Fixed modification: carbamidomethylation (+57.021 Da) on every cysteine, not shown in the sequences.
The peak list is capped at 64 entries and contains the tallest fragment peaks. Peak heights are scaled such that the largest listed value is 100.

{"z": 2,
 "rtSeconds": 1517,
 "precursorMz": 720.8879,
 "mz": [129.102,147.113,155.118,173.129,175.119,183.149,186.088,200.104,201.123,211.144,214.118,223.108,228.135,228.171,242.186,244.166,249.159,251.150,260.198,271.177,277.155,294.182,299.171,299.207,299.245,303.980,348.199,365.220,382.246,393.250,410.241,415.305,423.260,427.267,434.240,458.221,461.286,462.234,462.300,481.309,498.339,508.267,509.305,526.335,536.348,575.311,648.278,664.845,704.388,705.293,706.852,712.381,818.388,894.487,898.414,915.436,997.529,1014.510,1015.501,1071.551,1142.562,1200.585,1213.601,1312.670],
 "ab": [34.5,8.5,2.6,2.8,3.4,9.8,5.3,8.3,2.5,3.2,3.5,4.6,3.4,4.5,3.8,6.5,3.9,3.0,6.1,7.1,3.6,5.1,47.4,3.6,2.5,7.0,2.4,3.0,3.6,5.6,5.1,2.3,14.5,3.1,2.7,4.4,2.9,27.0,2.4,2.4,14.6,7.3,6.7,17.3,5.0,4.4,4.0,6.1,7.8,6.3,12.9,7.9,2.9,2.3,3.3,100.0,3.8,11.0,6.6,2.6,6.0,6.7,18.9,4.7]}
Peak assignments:
  175.119 y1
  211.144 b2-NH3
  228.171 b2
  299.171 internal VAQ
  299.207 b3
  365.220 internal PLGP
  410.241 b4-NH3
  427.267 b4
  458.221 y8++
  498.339 a5
  509.305 b5-NH3
  526.335 b5
  648.278 y5
  705.293 y6
  818.388 y7
  898.414 y8-NH3
  915.436 y8
  1014.510 y9
  1142.562 y10
  1213.601 y11
  1312.670 y12
Best match: KVAQVPLGPECSR (secure)
Modifications: only the fixed ones
Share of listed intensity explained: 50%
Protein match: Glypican-1 (GPC1, P35052)
Location: 236-248
Measured neutral mass: 1439.761 Da
Residues whose order the peaks leave open: P9-S12

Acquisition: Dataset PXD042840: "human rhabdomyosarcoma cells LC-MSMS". The biological material was derived from Homo sapiens. Recorded for this sample: strain: RD cell line; EV-A71 strain H; material: cells; medium: DMEM with 2% FBS; treatment: EV-A71 infection + vehicle (PBS); dose: MOI 0.01; time: 24 h. The proteins were cleaved with trypsin. Recorded with HCD fragmentation (instrument: Q Exactive HF).